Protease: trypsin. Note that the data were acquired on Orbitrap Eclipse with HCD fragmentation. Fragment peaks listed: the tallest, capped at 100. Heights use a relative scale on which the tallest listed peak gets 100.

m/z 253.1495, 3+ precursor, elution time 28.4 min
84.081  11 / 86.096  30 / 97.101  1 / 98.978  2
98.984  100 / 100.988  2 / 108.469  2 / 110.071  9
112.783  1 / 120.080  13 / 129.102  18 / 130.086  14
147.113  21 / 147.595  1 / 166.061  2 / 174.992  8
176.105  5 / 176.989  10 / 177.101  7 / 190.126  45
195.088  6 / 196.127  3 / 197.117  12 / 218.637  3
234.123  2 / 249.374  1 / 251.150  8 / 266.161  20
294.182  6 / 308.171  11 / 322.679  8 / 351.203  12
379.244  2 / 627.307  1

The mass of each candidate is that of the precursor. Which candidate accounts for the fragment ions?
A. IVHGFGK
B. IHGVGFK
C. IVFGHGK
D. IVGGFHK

B, peptide IHGVGFK.

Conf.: 99%
Peak identities: immonium K-NH3 84.081; immonium L/I 86.096; immonium H 110.071; immonium F 120.080; y1-H2O 129.102; y1-NH3 130.086; y1 147.113; y2^2 147.595; y3^2 176.105; b2 251.150; y2 294.182; b3 308.171; y6^2 322.679; y3 351.203